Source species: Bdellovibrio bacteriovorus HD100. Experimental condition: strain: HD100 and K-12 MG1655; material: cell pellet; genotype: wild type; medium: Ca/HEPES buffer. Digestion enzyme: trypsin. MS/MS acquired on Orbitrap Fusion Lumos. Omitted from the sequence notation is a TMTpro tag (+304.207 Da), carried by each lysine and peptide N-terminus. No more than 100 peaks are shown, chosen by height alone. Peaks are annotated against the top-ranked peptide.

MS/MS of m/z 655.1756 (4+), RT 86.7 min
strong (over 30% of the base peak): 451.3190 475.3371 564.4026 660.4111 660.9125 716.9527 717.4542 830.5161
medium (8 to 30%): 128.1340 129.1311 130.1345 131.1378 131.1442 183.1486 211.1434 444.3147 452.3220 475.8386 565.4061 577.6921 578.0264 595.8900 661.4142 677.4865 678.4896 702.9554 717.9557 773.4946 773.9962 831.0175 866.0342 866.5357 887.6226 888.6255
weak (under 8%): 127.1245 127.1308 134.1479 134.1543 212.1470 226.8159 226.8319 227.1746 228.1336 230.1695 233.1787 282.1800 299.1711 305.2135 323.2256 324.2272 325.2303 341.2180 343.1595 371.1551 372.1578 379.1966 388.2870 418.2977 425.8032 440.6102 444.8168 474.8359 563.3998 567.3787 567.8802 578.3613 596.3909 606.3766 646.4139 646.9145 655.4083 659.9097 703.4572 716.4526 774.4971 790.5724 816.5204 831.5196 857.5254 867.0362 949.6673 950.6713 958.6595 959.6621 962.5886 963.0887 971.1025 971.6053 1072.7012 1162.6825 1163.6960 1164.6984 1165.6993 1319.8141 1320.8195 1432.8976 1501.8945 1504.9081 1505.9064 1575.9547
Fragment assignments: 451.3190 y1 +K, 564.4026 y2 +L, 677.4865 y3 +L, 790.5724 y4 +L, 887.6226 y5 +P, 444.3147 y5²⁺, 958.6595 y6 +A, 1072.7012 y7 +N, 418.2977 b1 +L, 425.8032 b2²⁺ +K, 949.6673 b3 +V, 475.3371 b3²⁺, 567.3787 b5²⁺ +PS, 595.8900 b6²⁺ +G, 1319.8141 b7 +E, 660.4111 b7²⁺, 1432.8976 b8 +I, 716.9527 b8²⁺, 773.4946 b9²⁺ +I, 830.5161 b10²⁺ +N, 866.0342 b11²⁺ +A, 971.1025 b13²⁺ +PL, 857.5254 b11-NH3²⁺, 962.5886 b13-NH3²⁺, 183.1486 int. PL-CO, 211.1434 int. PL, 227.1746 int. II, 228.1336 int. IN, 282.1800 int. APL, 299.1711 int. INA, 324.2272 int. PLL, 341.2180 int. IIN, 371.1551 int. PSGE, 305.2135 intact tag, 127.1245 tag reporter, 127.1308 tag reporter, 128.1340 tag reporter, 129.1311 tag reporter, 130.1345 tag reporter, 131.1378 tag reporter, 131.1442 tag reporter, 134.1479 tag reporter, 134.1543 tag reporter, 212.1470 int. PL M+1, 325.2303 int. PLL M+1, 372.1578 int. PSGE M+1, 444.8168 y5²⁺ M+1, 452.3220 y1 M+1, 475.8386 b3²⁺ M+1, 565.4061 y2 M+1, 567.8802 b5²⁺ M+1, 596.3909 b6²⁺ M+1, 660.9125 b7²⁺ M+1, 661.4142 b7²⁺ M+2, 678.4896 y3 M+1, 717.4542 b8²⁺ M+1, 717.9557 b8²⁺ M+2, 773.9962 b9²⁺ M+1, 774.4971 b9²⁺ M+2, 831.0175 b10²⁺ M+1, 831.5196 b10²⁺ M+2, 866.5357 b11²⁺ M+1, 867.0362 b11²⁺ M+2, 888.6255 y5 M+1, 950.6713 b3 M+1, 959.6621 y6 M+1, 963.0887 b13-NH3²⁺ M+1, 971.6053 b13²⁺ M+1, 1320.8195 b7 M+1
Suggested sequence: LKVPSGEIINAPLLLK (99%)
Mods: only the fixed ones; Precursor mass error: -1.2 ppm; Intensity explained: 89%; Bonds covered: 14 of 15; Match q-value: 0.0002; Protein: Putative N-acetylneuraminic acid synthetase (neuB, Q6MMF1); Protein positions: 115-130; Species: Bdellovibrio bacteriovorus; Stretches of unproven order: P4-S5